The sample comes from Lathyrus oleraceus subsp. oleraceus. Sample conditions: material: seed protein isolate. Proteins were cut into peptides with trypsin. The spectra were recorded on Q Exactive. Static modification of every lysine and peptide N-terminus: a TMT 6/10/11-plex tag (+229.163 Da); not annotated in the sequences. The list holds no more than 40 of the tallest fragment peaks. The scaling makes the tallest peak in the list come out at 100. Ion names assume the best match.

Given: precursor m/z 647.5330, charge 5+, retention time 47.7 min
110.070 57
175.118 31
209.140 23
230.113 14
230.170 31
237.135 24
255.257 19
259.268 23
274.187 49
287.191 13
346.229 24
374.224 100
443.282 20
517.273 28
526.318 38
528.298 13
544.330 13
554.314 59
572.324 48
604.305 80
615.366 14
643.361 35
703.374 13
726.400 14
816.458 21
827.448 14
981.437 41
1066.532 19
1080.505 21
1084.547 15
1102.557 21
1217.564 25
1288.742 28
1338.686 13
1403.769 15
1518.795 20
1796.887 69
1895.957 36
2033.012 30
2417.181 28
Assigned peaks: {"175.12": "y1", "274.19": "y2", "517.27": "y5", "604.31": "y6", "703.37": "y7", "816.46": "y8", "1288.74": "y10", "1403.77": "y11", "1518.80": "y12", "1796.89": "y14", "1895.96": "y15", "2033.01": "y16", "287.19": "b1", "374.22": "b2", "572.32": "b4", "643.36": "b5", "1102.56": "b9", "1338.69": "b11", "554.31": "b4-H2O", "726.40": "b6-H2O", "827.45": "b7-H2O", "1084.55": "b9-H2O", "346.23": "a2", "443.28": "a3", "544.33": "a4", "615.37": "a5", "209.14": "int. VH-CO", "230.11": "int. TQ", "237.14": "int. VH", "110.07": "imm. H", "230.17": "intact tag"}
Interpretation: GSPTATTQEVHVYDDDKDLVSGGEVR
Probability: 99%
Next best: none close
Modified residues: only the fixed ones; Molecular formula: C132[13C]8H223N35[15N]2O50; Calculated mass: 3232.6254 Da; Intensity explained: 81%; Organism: Pisum sativum; Observed mass: 3232.629 Da; Order not shown by the fragments: P3-T4, T6-E9, Y13-D14, K17-D18, G22-E24